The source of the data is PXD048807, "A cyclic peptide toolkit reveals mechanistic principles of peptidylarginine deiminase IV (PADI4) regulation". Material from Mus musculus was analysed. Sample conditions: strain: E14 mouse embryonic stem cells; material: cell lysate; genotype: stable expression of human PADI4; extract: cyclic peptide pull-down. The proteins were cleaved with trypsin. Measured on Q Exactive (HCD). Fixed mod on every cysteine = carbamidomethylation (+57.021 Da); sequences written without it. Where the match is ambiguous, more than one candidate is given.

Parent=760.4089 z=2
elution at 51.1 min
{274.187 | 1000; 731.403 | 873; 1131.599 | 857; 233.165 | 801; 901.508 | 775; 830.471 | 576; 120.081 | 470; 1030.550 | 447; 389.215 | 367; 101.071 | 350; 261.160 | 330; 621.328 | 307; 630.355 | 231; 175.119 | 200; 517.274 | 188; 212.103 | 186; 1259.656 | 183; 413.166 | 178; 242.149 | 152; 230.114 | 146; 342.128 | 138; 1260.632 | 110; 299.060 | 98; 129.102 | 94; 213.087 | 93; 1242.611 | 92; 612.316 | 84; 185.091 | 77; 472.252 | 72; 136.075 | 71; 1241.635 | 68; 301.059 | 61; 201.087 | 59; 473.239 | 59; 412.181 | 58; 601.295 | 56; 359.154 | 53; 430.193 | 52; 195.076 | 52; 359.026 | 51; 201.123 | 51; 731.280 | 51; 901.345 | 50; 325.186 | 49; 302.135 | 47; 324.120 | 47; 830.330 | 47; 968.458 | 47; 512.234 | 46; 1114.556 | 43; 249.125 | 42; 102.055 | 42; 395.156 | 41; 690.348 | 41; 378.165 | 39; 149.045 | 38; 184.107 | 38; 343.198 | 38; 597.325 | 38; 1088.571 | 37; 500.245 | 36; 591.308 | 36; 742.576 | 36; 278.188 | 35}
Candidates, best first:
1) FLQTEAVTLQDVR (confidence 0.99)
Elemental formula: C67H110N18O22 | Calculated monoisotopic mass: 1518.8042 Da | Mass error: -0.6 ppm | Explained intensity: 82% | Cleavages seen: 11 of 12 | From protein: DNA (cytosine-5)-methyltransferase 3-like (Dnmt3l, Q9CWR8) | Measured neutral mass: 1518.803 Da | Residues whose order the peaks leave open: F1-L2
Peak annotations:
101.071,imm. Q
102.055,imm. E
120.081,imm. F
175.119,y1
201.087,EA internal
201.123,VT internal
212.103,QT-H2O internal
230.114,QT internal
233.165,a2
242.149,LQ internal
261.160,b2
274.187,y2
302.135,TEA internal
325.186,LQT-H2O internal
343.198,LQT internal
359.154,QTE internal
389.215,b3
430.193,QTEA internal
472.252,b4-H2O
473.239,b4-NH3
500.245,y4-NH3
517.274,y4
601.295,b5-H2O
621.328,y11-H2O++
630.355,y5
690.348,b6
731.403,y6
830.471,y7
901.508,y8
1030.550,y9
1131.599,b10
1241.635,y11-H2O
1259.656,y11